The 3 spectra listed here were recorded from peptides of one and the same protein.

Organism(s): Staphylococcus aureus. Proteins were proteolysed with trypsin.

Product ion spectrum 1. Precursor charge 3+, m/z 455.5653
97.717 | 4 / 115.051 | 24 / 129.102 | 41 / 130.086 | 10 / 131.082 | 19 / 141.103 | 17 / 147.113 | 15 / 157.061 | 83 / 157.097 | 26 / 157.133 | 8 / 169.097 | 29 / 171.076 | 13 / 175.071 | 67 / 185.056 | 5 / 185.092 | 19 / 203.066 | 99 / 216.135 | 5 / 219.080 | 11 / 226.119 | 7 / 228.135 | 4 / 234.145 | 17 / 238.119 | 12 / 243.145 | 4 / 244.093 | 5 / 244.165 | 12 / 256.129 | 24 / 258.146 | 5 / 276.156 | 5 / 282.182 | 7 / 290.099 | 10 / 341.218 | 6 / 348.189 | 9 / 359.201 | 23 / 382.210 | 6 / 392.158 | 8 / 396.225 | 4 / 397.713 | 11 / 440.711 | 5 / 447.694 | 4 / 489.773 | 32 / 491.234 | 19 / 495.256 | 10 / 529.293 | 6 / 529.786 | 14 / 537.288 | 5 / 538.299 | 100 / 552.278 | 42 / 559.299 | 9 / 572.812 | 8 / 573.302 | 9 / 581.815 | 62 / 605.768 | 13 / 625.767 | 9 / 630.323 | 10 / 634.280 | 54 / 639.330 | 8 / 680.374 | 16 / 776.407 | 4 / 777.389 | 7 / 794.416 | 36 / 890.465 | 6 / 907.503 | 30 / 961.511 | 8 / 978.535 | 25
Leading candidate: SDSPALNKGFNSK - secure
Peak annotations:
  129.102 y(1)-H2O
  130.086 y(1)-NH3
  141.103 internal-PA-CO
  147.113 y(1)
  157.097 internal-SP-CO
  169.097 internal-PA
  175.071 a(2)
  185.056 b(2)-H2O
  185.092 internal-SP
  203.066 b(2)
  216.135 y(2)-H2O
  228.135 internal-LN
  234.145 y(2)
  238.119 internal-SPA-H2O
  243.145 internal-NK
  256.129 internal-SPA
  282.182 internal-PAL
  290.099 b(3)
  348.189 y(3)
  359.201 y(10)^3+
  396.225 internal-PALN
  397.713 y(7)^2+
  489.773 y(9)^2+
  495.256 y(4)
  529.293 y(10)-H2O^2+
  529.786 y(10)-NH3^2+
  538.299 y(10)^2+
  552.278 y(5)
  572.812 y(11)-H2O^2+
  573.302 y(11)-NH3^2+
  581.815 y(11)^2+
  630.323 y(12)-H2O^2+
  639.330 y(12)^2+
  680.374 y(6)
  776.407 y(7)-H2O
  777.389 y(7)-NH3
  794.416 y(7)
  907.503 y(8)
  961.511 y(9)-NH3
  978.535 y(9)

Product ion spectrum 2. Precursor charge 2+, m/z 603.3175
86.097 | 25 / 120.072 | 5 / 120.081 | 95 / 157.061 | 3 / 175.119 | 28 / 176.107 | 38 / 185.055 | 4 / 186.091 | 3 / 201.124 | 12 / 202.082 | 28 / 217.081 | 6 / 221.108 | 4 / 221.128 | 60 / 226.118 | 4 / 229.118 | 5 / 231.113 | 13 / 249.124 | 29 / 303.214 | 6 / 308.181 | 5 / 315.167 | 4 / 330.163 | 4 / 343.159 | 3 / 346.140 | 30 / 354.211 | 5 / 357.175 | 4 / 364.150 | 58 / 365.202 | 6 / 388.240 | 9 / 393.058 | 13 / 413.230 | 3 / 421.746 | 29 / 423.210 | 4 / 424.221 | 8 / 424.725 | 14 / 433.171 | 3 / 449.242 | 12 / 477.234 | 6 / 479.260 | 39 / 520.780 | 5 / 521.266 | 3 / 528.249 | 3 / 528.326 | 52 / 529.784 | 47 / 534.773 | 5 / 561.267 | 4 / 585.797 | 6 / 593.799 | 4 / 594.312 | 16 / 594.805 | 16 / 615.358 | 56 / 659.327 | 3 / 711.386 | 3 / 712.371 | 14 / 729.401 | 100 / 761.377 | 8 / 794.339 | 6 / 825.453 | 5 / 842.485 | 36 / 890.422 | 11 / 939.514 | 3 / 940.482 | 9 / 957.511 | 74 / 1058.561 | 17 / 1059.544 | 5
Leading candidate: FTDLNSPQKR - secure
Peak annotations:
  86.097 imm L/I
  120.081 imm F
  175.119 y(1)
  201.124 internal-DL-CO
  202.082 internal-NS
  217.081 internal-TD
  221.128 a(2)
  226.118 internal-PQ
  229.118 internal-DL
  231.113 b(2)-H2O
  249.124 b(2)
  303.214 y(2)
  308.181 y(5)^2+
  315.167 internal-LNS
  330.163 internal-TDL
  343.159 internal-DLN
  346.140 b(3)-H2O
  354.211 internal-PQK
  364.150 b(3)
  365.202 y(6)^2+
  413.230 y(7)-NH3^2+
  421.746 y(7)^2+
  449.242 a(4)
  477.234 b(4)
  479.260 y(8)^2+
  520.780 y(9)-H2O^2+
  521.266 y(9)-NH3^2+
  528.326 y(4)
  529.784 y(9)^2+
  594.312 parent-H2O^2+
  594.805 parent-NH3^2+
  615.358 y(5)
  711.386 y(6)-H2O
  712.371 y(6)-NH3
  729.401 y(6)
  825.453 y(7)-NH3
  842.485 y(7)
  940.482 y(8)-NH3
  957.511 y(8)
  1058.561 y(9)

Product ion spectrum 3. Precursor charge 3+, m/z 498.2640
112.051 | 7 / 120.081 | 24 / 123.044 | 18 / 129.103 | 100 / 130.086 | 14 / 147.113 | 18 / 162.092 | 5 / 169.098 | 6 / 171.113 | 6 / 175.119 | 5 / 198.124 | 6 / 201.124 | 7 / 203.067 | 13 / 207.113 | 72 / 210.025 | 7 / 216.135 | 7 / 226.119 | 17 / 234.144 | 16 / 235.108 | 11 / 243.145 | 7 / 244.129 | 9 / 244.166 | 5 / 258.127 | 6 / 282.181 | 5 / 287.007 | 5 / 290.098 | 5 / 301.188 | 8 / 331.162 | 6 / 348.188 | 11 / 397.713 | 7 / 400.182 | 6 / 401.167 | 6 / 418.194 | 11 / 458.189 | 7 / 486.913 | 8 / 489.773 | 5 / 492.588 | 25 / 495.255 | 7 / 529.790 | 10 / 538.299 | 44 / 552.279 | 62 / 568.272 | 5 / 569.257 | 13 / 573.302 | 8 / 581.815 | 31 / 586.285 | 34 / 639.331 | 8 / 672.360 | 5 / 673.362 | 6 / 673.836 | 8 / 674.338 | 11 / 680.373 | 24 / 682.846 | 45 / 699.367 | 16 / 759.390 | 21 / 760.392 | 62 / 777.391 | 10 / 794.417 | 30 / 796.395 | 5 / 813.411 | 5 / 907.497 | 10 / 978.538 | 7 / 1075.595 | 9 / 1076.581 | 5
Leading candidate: KSDSPALNKGFNSK - secure
Peak annotations:
  120.081 imm F
  129.103 y(1)-H2O
  130.086 y(1)-NH3
  147.113 y(1)
  169.098 internal-PA
  198.124 b(2)-H2O
  203.067 internal-SD
  216.135 b(2)
  234.144 y(2)
  243.145 internal-NK
  258.127 b(5)^2+
  282.181 internal-PAL
  290.098 internal-SDS
  331.162 b(3)
  348.188 y(3)
  397.713 y(7)^2+
  400.182 b(4)-H2O
  401.167 b(4)-NH3
  418.194 b(4)
  489.773 y(9)^2+
  492.588 parent-NH3^3+
  495.255 y(4)
  529.790 y(10)-NH3^2+
  538.299 y(10)^2+
  552.279 y(5)
  568.272 b(6)-H2O
  569.257 b(6)-NH3
  573.302 b(11)^2+
  581.815 y(11)^2+
  586.285 b(6)
  639.331 y(12)^2+
  673.836 b(13)^2+
  674.338 y(13)-NH3^2+
  680.373 y(6)
  682.846 y(13)^2+
  699.367 b(7)
  777.391 y(7)-NH3
  794.417 y(7)
  813.411 b(8)
  907.497 y(8)
  978.538 y(9)
  1075.595 y(10)

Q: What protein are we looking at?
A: Small ribosomal subunit protein uS12 (rpsL, P0A0G7).

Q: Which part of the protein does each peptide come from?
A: KSDSPALNKGFNSK (18-31), SDSPALNKGFNSK (19-31), FTDLNSPQKR (35-44).

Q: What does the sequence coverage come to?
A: Sequence coverage: 24/137 residues, 18%.